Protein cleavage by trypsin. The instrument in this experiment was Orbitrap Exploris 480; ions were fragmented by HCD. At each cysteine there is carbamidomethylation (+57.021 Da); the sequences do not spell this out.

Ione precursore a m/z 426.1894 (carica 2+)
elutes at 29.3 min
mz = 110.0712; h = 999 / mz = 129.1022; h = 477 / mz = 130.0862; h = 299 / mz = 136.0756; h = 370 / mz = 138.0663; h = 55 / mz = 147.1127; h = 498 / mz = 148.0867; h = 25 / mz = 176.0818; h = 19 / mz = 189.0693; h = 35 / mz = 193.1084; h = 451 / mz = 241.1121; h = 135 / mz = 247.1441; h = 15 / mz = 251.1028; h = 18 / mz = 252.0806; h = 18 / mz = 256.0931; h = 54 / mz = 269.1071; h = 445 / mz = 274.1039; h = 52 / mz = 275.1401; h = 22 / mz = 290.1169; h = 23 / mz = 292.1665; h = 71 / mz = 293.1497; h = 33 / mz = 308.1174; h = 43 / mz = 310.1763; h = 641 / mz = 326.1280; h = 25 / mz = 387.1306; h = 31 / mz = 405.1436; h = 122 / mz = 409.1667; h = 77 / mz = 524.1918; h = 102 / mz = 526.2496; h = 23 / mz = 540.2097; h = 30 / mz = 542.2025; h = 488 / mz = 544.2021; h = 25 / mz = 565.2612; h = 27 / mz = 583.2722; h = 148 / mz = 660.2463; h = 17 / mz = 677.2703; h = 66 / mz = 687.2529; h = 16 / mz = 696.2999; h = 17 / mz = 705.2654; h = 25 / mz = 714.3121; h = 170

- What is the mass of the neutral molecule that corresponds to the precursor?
  850.364 Da, i.e. (m/z − 1.00728) × 2.

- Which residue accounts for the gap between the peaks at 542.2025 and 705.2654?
  It works out to 163.0629, which fits tyrosine (Y) (residue mass 163.0633).

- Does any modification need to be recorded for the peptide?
  No, none.

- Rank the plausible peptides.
  HMGTDYK
Confidence in the match: very strong

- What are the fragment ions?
  m/z 110.0712: H immonium
m/z 129.1022: y_1-H2O
m/z 130.0862: y_1-NH3
m/z 136.0756: Y immonium
m/z 147.1127: y_1
m/z 189.0693: internal MG
m/z 241.1121: a_2
m/z 256.0931: internal GTD-H2O
m/z 269.1071: b_2
m/z 274.1039: internal GTD
m/z 290.1169: internal MGT
m/z 292.1665: y_2-H2O
m/z 293.1497: y_2-NH3
m/z 308.1174: b_3-H2O
m/z 310.1763: y_2
m/z 326.1280: b_3
m/z 405.1436: internal MGTD
m/z 409.1667: b_4-H2O
m/z 524.1918: b_5-H2O
m/z 526.2496: y_4
m/z 542.2025: b_5
m/z 565.2612: y_5-H2O
m/z 583.2722: y_5
m/z 677.2703: a_6
m/z 687.2529: b_6-H2O
m/z 696.2999: y_6-H2O
m/z 705.2654: b_6
m/z 714.3121: y_6

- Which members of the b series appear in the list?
  b2, b3, b5 and b6.

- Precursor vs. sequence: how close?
  m/z calculated: 426.1894. Resulting error: -0.1 ppm.